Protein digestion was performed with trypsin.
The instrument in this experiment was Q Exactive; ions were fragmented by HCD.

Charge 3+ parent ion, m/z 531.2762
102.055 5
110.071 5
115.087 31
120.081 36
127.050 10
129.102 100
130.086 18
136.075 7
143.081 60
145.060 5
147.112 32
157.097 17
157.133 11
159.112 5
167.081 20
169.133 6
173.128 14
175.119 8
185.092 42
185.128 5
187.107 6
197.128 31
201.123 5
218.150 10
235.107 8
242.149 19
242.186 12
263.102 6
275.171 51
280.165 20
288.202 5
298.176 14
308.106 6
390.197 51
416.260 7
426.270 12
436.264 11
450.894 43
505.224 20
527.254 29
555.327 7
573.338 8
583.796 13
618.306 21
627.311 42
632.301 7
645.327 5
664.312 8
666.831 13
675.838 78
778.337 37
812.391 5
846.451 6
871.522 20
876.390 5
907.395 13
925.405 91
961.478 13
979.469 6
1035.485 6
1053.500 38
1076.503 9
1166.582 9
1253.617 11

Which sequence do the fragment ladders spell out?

At charge 3+, a precursor m/z of 531.2762 gives a neutral mass of 1590.807 Da.

y series, reading in from the C-terminus, initial value water plus a proton (19.018):
y1 147.112: +128.094 = K
y2 218.150: +71.038 = A
y3 275.171: +57.021 = G
y4 390.197: +115.026 = a mass that would fit D
y5 505.224: +115.027 = D
y6 618.306: +113.082 = L/I
y7 778.337: +160.031 = C(+57.02)
y8 925.405: +147.068 = F
y9 1053.500: +128.095 = K
y10 1166.582: +113.082 = L/I
y11 1253.617: +87.035 = S
Difference between MH+ and the last y ion: 338.20 = an unread stretch

b ladder (N-terminus first), start = proton (1.007):
b2 143.081: +142.074 = a mass that would fit A + A
b3 242.149: +99.068 = V

Given the precursor mass, the b ion at 242.149 and the y ion at 1253.617 break bonds that are 97.06 apart: P

From these steps alone: (142.074 Da)VPSLKFC[Carbamidomethyl]LD(115.026 Da)GAK. Mass does not tell L from I, so L stands for either.

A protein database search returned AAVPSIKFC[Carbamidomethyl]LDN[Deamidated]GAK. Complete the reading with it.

142.074 Da is AA, whose residues add up to 142.074.
115.026 Da is N[Deamidated], whose residues add up to 115.027.
Peptide mass: 1590.808 Da (calculated).

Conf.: 99%
Interpreted peaks: 115.09 a(2) | 120.08 Imm-F | 129.10 y(1)-18 | 130.09 y(1)-17 | 143.08 b(2) | 147.11 y(1) | 157.10 int(PS-28) | 167.08 int(PS-18) | 169.13 int(VP-28) | 185.09 int(PS) | 197.13 int(VP) | 201.12 y(2)-17 | 218.15 y(2) | 242.15 b(3) | 242.19 int(IK) | 275.17 y(3) | 280.17 int(PSI-18) | 298.18 int(PSI) | 308.11 int(FC[Carbamidomethyl]) | 390.20 y(4) | 426.27 int(PSIK) | 450.89 y(12)^3+ | 505.22 y(5) | 527.25 y(9)^2+ | 573.34 int(PSIKF) | 583.80 y(10)^2+ | 618.31 y(6) | 627.31 y(11)^2+ | 666.83 y(12)-18^2+ | 675.84 y(12)^2+ | 778.34 y(7) | 907.40 y(8)-18 | 925.41 y(8) | 1035.49 y(9)-18 | 1053.50 y(9) | 1166.58 y(10) | 1253.62 y(11)